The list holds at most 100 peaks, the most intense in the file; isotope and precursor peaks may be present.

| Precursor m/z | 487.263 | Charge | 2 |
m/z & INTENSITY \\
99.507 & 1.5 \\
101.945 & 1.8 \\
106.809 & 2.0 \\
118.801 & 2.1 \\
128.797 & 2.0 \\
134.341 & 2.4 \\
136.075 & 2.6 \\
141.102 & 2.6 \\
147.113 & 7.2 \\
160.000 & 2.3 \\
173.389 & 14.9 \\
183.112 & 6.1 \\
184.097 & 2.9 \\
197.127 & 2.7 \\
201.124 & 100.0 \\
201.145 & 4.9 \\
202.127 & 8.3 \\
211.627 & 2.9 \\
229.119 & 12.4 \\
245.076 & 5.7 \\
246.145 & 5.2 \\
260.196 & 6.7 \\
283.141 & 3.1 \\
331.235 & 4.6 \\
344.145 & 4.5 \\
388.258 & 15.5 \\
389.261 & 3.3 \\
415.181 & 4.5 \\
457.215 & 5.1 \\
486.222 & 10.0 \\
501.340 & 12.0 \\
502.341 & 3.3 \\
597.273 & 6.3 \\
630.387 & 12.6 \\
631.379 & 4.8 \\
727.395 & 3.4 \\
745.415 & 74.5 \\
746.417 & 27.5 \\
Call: DLDELGAIK [99%]
Molecular formula: C42H72N10O16
Calculated mass: 972.5128 Da
Share of listed intensity explained: 78%
Backbone bonds with an ion: 7 of 8
Source protein: Arginine repressor (argR, A0A0D8FPX9)
Species: Ferrimicrobium acidiphilum
Observed mass: 972.511 Da
Order taken from the database: D1-L2
Labelled peaks: 201.124 = a2 | 745.415 = y7 | 746.417 = y7 13C | 388.258 = y4 | 630.387 = y6 | 229.119 = b2 | 501.340 = y5 | 202.127 = a2 13C | 147.113 = y1 | 260.196 = y2 | 245.076 = DE internal | 331.235 = y3 | 344.145 = b3 | 415.181 = DELG internal | 727.395 = y7-H2O | 389.261 = y4 13C | 502.341 = y5 13C

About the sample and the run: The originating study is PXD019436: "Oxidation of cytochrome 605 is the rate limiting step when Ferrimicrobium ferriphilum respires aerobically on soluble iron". The sample was obtained from Ferrimicrobium acidiphilum DSM 19497. The proteins underwent trypsin digestion. Data were collected with HCD fragmentation on Orbitrap Fusion.